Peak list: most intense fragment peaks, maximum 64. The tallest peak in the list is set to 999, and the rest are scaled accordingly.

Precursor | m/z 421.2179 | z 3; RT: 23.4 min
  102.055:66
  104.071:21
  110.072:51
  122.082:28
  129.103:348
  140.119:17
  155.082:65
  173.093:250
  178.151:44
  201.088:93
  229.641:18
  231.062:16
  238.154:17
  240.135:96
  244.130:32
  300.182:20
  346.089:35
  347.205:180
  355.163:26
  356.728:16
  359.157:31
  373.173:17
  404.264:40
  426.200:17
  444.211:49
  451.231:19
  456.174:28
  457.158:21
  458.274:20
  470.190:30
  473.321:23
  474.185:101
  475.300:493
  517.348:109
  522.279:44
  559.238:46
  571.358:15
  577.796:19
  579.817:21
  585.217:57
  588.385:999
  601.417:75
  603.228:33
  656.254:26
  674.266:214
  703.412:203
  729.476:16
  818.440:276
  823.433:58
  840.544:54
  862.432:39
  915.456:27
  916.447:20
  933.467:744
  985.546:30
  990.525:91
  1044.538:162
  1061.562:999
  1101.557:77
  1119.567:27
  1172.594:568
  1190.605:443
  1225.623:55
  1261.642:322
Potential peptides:
1. AEKDDDLKRTA (prob. 0.99)
Calculated monoisotopic mass: 1260.6310 Da
Intensity explained: 80%
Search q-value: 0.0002
Source protein: Golgin subfamily A member 4 (GOLGA4, Q13439)
Residues: 2046-2056
Residues the ladder does not order: R9-T10
Interpreted peaks:
y(3)	347.21
y(4)	475.30
y(4) 2+	238.15
y(5)	588.39
y(6)	703.41
y(7)	818.44
y(8)	933.47
y(9)	1061.56
y(10)	1190.61
b(2)	201.09
b(4)	444.21
b(5)	559.24
b(6)	674.27
b(10)	1172.59
y(4)-NH3	458.27
y(4)-NH3 2+	229.64
y(5)-NH3	571.36
y(8)-NH3	916.45
y(9)-NH3	1044.54
y(9)-H2O 2+	522.28
b(4)-H2O	426.20
b(6)-H2O	656.25
b(10)-H2O 2+	577.80
a(2)	173.09
parent	1261.64
internal DD	231.06
internal KD	244.13
internal DDD	346.09
internal EKD-H2O	355.16
internal KDD	359.16
internal EKD	373.17
internal KDDD	474.19
immonium E	102.06

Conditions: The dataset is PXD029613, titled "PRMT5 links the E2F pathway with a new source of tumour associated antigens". The sample analysed here came from Homo sapiens. HLA class I complexes immunoprecipitated with W6/32 antibody, eluted with acetic acid, peptides separated on ProSwift RP-1S into two pooled fractions (even/odd), label-free, Orbitrap Fusion Lumos. Data were acquired on peptides that had not been treated with a protease. Instrument = Orbitrap Fusion Lumos.